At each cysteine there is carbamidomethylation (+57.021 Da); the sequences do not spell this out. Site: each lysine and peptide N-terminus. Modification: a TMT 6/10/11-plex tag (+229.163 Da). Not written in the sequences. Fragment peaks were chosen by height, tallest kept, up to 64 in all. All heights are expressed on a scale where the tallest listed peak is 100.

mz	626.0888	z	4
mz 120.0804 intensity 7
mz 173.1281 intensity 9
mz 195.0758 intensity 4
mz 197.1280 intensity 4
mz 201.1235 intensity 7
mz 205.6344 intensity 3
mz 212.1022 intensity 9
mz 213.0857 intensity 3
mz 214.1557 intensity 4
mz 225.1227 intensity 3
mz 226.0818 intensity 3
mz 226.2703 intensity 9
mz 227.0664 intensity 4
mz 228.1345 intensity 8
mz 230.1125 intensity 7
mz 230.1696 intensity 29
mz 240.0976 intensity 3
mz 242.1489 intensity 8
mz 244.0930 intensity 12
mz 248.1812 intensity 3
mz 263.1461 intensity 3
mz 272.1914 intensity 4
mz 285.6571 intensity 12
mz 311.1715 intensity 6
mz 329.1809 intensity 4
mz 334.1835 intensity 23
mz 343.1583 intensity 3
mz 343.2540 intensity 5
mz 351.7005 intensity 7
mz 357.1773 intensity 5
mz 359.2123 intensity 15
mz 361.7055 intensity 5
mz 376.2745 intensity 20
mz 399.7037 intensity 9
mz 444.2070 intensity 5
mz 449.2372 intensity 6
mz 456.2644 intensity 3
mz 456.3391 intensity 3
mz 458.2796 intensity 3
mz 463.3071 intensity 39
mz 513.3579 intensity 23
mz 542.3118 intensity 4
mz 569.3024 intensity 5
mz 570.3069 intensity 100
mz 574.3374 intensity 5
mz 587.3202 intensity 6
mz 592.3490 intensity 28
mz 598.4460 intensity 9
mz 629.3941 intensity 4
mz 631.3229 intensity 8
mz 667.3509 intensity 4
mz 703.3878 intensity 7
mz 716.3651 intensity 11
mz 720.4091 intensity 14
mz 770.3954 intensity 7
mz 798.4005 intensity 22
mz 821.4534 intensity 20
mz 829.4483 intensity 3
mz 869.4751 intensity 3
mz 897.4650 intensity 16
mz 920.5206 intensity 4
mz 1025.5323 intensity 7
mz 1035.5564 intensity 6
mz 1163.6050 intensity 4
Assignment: EPNPMVQLSIQDVTQESK
Estimated probability: 0.99
Lower-ranked matches: none in contention
Formula: C102[13C]8H183N25[15N]2O36S
Precursor error: +0.5 ppm
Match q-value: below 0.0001
Protein's organism: Homo sapiens
Order not fixed by the main ion series: P4-M5, L8-I10
Fragment ions: 173.1281 = internal-LS-CO | 201.1235 = internal-LS | 212.1022 = internal-PN | 214.1557 = internal-QL-CO | 228.1345 = internal-VQ | 230.1125 = internal-TQ | 230.1696 = tag ion | 242.1489 = internal-QL | 244.0930 = internal-QD | 311.1715 = internal-QLS-H2O | 329.1809 = internal-QLS | 343.1583 = internal-QDV | 351.7005 = y4-H2O++ | 357.1773 = internal-IQD | 359.2123 = b1 | 376.2745 = y1 | 444.2070 = internal-SIQD | 456.2644 = b2 | 463.3071 = y2 | 542.3118 = a3 | 570.3069 = b3 | 574.3374 = y3-H2O | 592.3490 = y3 | 720.4091 = y4 | 798.4005 = b5 | 821.4534 = y5 | 869.4751 = a6 | 897.4650 = b6 | 920.5206 = y6 | 1025.5323 = b7 | 1035.5564 = y7 | 1163.6050 = y8

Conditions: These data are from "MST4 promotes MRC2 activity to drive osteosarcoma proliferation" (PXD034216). Sampled organism(s): Homo sapiens. Conditions of this sample: strain: SaOS-2; material: osteosarcoma cells; tmt mix: MST4 overexpression and empty vector control, three replicates each. For digestion, trypsin was used. Data were collected with HCD fragmentation on Orbitrap Fusion.